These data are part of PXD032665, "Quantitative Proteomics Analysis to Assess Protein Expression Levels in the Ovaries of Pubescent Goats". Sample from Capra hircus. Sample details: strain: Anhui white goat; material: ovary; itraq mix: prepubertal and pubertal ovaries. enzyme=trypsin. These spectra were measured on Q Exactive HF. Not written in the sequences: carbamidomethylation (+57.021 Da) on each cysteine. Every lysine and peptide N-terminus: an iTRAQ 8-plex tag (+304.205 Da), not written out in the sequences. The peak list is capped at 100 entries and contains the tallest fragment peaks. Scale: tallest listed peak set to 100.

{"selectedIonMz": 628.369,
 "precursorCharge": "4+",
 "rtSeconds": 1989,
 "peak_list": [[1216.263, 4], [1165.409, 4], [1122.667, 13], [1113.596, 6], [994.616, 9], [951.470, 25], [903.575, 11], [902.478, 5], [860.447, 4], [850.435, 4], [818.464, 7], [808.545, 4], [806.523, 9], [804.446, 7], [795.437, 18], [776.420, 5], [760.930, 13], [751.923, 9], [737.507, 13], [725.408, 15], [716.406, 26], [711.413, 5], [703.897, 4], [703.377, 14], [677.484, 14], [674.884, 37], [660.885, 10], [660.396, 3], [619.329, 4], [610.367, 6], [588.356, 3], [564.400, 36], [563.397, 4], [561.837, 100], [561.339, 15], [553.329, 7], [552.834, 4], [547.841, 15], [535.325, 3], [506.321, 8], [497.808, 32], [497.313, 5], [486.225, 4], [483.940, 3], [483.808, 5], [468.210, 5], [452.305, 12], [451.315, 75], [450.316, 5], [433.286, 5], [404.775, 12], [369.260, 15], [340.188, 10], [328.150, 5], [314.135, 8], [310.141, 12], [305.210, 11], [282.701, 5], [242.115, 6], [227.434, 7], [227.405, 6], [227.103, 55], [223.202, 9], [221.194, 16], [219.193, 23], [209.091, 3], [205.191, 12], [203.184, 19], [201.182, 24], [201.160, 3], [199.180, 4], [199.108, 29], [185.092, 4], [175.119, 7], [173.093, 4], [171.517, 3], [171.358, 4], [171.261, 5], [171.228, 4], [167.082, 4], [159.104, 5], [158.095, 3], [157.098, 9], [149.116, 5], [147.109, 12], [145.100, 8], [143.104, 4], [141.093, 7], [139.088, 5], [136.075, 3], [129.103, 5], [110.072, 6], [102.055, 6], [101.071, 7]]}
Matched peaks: y1 at 451.315; y2 at 564.400; y2++ at 282.701; y3 at 677.484; y4 at 806.523; y5 at 903.575; b1 at 737.507; b1++ at 369.260; b2 at 808.545; b2++ at 404.775; b3++ at 433.286; b4 at 994.616; b4++ at 497.808; b5 at 1122.667; b5++ at 561.837; b6++ at 610.367; b7++ at 674.884; b8++ at 725.408; b9++ at 760.930; b10++ at 804.446; b5-H2O++ at 552.834; b5-NH3++ at 553.329; b8-H2O++ at 716.406; b9-H2O++ at 751.923; b10-H2O++ at 795.437; internal SP-CO at 157.098; internal SP-H2O at 167.082; internal TA at 173.093; internal SP at 185.092; internal PE-CO at 199.108; internal PE-H2O at 209.091; internal PE at 227.103; internal SPE at 314.135; internal PET at 328.150; internal PEL at 340.188; Imm-Q at 101.071; Imm-E at 102.055; tag ion at 305.210
Peptide matches: {"KAGEQPETASPELLK": "firm, 99%"}
Calculated monoisotopic mass: 2509.4520 Da; Matched intensity: 61%; Bond coverage: 14 of 14; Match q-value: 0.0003; Precursor neutral mass: 2509.447 Da; Order taken from the database: none